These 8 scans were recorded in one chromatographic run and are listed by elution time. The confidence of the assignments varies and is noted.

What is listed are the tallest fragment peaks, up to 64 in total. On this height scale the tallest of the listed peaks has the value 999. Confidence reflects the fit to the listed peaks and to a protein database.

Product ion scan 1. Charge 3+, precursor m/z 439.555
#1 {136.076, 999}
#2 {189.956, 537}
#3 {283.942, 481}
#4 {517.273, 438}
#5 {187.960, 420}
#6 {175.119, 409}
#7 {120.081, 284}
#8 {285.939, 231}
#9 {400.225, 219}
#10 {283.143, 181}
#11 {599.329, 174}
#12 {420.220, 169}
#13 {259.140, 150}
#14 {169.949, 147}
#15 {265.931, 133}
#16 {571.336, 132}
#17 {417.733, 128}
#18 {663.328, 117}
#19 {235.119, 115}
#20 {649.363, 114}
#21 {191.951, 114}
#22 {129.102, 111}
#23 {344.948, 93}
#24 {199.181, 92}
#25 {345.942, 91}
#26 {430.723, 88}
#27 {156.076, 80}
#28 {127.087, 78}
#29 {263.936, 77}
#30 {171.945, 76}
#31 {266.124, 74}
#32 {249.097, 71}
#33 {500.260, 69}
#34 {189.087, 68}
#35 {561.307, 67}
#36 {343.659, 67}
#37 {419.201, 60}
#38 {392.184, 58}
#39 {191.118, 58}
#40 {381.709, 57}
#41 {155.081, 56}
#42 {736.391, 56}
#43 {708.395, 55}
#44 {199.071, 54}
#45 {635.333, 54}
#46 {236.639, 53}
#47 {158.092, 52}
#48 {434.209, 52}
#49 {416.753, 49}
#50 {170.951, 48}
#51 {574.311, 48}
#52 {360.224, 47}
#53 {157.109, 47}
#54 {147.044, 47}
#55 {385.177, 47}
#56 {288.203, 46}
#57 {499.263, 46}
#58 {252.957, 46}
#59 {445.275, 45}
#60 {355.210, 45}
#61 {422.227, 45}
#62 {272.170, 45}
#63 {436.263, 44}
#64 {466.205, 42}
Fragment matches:
175.119  y1
420.220  y4
517.273  y5
259.140  y5(2+)
500.260  b4
663.328  b5
157.109  y1-18
158.092  y1-17
499.263  y5-18
436.263  b4-64
599.329  b5-64
736.391  b6-64
392.184  b6-17(2+)
635.333  a5
136.076  imm Y
Proposed sequence: RM[+15.9949]PVYHPGTSR - low, 60%

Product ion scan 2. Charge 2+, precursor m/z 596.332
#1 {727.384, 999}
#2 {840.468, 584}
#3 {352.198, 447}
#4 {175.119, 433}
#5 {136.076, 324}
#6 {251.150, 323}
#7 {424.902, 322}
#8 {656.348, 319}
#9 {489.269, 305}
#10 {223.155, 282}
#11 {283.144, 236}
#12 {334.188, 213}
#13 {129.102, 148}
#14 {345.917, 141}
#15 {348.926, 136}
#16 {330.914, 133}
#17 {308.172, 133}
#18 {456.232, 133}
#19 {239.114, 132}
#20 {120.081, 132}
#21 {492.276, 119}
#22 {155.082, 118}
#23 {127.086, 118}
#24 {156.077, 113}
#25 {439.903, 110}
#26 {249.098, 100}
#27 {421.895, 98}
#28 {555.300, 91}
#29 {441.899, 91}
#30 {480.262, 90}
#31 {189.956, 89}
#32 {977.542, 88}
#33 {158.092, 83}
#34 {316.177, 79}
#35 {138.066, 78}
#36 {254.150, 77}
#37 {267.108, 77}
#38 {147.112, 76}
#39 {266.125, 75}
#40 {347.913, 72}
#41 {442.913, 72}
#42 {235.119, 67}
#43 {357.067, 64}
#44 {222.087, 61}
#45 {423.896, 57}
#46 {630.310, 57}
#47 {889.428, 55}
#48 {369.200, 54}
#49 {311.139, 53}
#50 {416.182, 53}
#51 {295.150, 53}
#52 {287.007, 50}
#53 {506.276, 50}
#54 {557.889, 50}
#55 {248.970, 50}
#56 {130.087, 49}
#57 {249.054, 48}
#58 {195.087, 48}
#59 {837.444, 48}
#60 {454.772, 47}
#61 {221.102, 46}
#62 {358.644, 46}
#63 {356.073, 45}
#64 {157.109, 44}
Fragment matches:
175.119  y1
369.200  y3
456.232  y4
555.300  y5
656.348  y6
727.384  y7
840.468  y8
489.269  y9(2+)
352.198  b3
157.109  y1-18
158.092  y1-17
295.150  y2-17
480.262  y9-18(2+)
334.188  b3-18
195.087  internal GH
221.102  internal TH-18
223.155  internal HL-28
239.114  internal TH
251.150  internal HL
Proposed sequence: LTHLATVSGHR - high, 99%
Modifications: none
Protein: Clp1 P-loop domain-containing protein (PTSG_03193, F2U4H5)

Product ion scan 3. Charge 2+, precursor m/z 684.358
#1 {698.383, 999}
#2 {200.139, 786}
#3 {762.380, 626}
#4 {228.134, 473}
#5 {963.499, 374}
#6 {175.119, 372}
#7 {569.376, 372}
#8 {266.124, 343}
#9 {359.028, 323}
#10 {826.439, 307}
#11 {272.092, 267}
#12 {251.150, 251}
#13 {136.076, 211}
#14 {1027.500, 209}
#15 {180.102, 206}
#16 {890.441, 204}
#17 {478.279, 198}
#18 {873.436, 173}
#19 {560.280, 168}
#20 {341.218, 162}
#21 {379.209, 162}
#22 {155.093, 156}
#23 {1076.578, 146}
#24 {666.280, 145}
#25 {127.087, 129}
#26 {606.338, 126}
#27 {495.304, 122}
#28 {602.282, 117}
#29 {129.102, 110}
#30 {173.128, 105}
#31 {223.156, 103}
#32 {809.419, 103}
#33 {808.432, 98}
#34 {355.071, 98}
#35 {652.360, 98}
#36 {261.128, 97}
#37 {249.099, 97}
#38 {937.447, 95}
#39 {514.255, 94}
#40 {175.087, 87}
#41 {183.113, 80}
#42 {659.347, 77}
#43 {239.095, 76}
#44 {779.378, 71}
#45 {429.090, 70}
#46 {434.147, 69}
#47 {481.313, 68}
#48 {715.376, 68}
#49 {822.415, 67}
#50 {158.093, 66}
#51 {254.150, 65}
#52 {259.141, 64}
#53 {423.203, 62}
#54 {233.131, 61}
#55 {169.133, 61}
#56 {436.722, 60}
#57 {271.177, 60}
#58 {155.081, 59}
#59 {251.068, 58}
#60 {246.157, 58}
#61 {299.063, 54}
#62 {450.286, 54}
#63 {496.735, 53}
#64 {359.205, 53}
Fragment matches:
175.119  y1
423.203  y3
762.380  y6
890.441  y7
1027.500  y8
514.255  y8(2+)
228.134  b2
341.218  b3
478.279  b4
606.338  b5
158.093  y1-17
259.141  y2-17
359.205  y3-64
698.383  y6-64
826.439  y7-64
436.722  y7-18(2+)
963.499  y8-64
1076.578  y9-64
200.139  a2
450.286  a4
652.360  parent-64(2+)
379.209  internal LHQ
Proposed sequence: NILHQPIEM[+15.9949]TR - high, 99%
Modifications: oxidation on M9
Protein: AGC/PKC/ALPHA protein kinase (PTSG_06585, F2UG86)

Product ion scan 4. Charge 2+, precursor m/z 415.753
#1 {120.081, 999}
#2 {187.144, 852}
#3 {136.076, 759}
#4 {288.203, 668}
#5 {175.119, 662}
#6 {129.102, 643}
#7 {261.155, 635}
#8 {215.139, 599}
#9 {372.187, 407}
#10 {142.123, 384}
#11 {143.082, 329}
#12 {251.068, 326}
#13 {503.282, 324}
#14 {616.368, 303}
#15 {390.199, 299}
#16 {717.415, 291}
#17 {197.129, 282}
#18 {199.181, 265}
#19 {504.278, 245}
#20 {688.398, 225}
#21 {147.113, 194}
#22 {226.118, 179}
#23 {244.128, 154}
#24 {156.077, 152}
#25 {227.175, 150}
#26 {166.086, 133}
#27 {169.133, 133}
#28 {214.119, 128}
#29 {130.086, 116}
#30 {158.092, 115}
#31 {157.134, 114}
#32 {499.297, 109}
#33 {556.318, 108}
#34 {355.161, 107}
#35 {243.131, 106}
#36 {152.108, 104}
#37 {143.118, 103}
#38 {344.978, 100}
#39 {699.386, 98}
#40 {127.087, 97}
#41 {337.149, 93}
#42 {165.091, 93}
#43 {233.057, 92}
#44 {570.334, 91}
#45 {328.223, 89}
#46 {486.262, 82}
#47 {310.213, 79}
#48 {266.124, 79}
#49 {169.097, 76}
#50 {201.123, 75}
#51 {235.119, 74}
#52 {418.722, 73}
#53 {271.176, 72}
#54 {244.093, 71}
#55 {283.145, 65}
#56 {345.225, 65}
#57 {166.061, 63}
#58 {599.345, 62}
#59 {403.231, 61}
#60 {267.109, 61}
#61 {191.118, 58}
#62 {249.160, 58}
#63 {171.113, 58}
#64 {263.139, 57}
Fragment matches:
147.113  y1
503.282  y4
616.368  y5
717.415  y6
215.139  b2
328.223  b3
129.102  y1-18
130.086  y1-17
599.345  y5-17
197.129  b2-18
310.213  b3-18
187.144  a2
Proposed sequence: LTLENLK - low, 40%

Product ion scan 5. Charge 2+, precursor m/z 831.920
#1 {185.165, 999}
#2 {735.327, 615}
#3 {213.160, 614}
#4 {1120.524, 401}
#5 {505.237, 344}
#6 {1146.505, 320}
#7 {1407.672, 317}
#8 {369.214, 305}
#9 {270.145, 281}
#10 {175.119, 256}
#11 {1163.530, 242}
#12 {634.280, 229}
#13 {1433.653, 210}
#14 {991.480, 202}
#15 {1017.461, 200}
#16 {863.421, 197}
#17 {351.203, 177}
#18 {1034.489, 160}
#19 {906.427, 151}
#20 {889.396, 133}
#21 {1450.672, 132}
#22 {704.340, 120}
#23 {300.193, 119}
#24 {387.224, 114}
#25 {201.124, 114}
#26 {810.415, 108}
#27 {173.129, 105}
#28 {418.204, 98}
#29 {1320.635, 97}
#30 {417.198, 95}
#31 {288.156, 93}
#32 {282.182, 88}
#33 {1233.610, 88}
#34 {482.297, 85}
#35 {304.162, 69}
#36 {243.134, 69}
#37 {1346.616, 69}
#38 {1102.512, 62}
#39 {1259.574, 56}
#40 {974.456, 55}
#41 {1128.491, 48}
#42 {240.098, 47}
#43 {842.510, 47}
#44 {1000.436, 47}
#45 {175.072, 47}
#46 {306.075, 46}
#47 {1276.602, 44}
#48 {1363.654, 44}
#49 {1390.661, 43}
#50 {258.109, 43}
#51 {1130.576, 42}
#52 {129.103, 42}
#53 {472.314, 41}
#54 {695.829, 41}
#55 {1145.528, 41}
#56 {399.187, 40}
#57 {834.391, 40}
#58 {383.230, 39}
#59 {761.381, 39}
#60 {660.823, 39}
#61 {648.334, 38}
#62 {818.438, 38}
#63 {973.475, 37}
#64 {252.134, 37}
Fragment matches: no ion series assigned
Proposed sequence: no confident match

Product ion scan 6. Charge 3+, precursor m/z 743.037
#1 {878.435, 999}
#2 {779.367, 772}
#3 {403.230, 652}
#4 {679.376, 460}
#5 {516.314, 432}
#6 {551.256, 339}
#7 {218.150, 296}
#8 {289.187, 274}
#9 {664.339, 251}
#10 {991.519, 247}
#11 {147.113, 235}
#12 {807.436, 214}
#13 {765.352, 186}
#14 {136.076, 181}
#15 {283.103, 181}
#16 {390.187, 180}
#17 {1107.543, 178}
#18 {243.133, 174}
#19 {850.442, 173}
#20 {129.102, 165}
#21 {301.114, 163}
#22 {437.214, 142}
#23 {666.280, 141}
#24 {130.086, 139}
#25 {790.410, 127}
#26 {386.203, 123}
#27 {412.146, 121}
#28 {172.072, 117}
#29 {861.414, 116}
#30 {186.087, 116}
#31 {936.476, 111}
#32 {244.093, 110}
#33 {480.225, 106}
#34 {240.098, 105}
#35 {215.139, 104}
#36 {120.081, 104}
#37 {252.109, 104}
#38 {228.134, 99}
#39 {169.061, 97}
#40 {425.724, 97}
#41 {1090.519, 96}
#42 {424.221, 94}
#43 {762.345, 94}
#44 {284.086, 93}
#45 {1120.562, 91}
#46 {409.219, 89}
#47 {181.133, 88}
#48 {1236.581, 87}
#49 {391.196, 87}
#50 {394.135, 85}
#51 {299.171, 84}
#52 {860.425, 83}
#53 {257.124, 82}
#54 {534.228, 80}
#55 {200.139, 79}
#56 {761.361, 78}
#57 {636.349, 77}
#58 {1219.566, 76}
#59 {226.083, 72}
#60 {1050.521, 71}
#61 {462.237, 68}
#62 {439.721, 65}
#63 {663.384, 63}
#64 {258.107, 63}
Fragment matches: no ion series assigned
Proposed sequence: unassigned

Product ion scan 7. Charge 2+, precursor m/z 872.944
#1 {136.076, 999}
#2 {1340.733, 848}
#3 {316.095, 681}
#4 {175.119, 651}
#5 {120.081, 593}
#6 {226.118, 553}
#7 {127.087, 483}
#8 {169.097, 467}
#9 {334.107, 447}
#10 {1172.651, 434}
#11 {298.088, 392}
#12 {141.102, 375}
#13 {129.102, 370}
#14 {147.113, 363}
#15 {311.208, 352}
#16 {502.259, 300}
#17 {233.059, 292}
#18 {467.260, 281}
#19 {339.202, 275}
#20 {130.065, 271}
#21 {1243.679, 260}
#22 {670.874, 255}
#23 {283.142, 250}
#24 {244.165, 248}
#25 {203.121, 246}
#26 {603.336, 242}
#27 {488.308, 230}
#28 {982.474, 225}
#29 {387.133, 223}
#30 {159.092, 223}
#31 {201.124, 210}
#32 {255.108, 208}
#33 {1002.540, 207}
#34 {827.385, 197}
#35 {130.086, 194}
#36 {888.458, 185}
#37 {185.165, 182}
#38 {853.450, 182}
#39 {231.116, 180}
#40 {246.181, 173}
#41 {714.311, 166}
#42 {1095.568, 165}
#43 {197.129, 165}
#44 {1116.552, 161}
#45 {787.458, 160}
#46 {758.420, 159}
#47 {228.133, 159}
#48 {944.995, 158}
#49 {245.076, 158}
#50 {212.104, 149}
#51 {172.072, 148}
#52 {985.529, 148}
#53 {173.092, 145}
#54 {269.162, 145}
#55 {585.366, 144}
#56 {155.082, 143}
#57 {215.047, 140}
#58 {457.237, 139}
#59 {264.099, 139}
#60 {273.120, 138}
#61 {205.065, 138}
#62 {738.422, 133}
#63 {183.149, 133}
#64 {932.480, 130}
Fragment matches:
147.113  y1
246.181  y2
488.308  y4
603.336  y5
787.458  y7
1002.540  y9
1172.651  y11
1243.679  y12
1340.733  y13
670.874  y13(2+)
233.059  b2
334.107  b3
129.102  y1-18
130.086  y1-17
985.529  y9-17
215.047  b2-18
316.095  b3-18
387.133  b4-18
205.065  a2
226.118  internal PAG
339.202  internal PAGL
467.260  internal PAGLQ
Proposed sequence: ECTAPAGLQSAIDELVK - fairly high, 90%
Protein: Phosphoacetylglucosamine mutase (PTSG_09317, F2UMA3)

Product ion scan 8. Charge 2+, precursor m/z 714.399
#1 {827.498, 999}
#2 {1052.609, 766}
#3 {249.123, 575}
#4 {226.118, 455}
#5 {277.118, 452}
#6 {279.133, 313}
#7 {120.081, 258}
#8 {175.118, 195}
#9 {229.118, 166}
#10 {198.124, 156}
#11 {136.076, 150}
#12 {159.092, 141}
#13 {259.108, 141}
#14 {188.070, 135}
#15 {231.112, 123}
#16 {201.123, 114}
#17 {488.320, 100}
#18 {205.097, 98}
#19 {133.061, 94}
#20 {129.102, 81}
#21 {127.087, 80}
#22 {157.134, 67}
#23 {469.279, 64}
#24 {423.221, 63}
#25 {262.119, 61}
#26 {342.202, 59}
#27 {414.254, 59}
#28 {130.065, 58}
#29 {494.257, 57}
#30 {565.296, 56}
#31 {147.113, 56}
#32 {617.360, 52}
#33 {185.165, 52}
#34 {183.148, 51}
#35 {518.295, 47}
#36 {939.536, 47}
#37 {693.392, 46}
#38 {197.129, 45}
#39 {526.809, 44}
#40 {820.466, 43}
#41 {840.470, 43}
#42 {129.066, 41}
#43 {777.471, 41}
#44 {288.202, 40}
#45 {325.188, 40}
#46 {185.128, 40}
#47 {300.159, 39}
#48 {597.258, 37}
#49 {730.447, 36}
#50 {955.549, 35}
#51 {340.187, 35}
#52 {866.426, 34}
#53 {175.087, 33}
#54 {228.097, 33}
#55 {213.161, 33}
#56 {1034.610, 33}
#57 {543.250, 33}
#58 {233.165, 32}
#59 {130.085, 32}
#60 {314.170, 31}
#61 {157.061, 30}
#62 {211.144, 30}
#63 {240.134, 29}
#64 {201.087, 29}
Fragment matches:
175.118  y1
288.202  y2
488.320  y4
617.360  y5
730.447  y6
827.498  y7
414.254  y7(2+)
955.549  y8
1052.609  y9
526.809  y9(2+)
277.118  b2
469.279  y8-18(2+)
1034.610  y9-18
518.295  y9-17(2+)
259.108  b2-18
249.123  a2
183.148  internal PL-28
197.129  internal VP
198.124  internal PQ-28
201.123  internal SL
211.144  internal PL
226.118  internal PQ
325.188  internal VPQ
340.187  internal PLE
565.296  internal PQPLE
120.081  imm F
Proposed sequence: EFVPQPLESLLR - high, 99%
Modifications: none
Protein: Sperm-associated antigen 17 (PTSG_11953, F2U415)

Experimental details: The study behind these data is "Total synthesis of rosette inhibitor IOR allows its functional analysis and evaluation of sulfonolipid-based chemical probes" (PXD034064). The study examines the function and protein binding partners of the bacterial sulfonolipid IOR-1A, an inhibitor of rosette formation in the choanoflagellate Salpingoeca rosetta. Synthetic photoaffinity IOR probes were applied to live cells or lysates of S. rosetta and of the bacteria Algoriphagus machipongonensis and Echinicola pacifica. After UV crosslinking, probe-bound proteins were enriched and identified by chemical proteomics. Digestion: trypsin.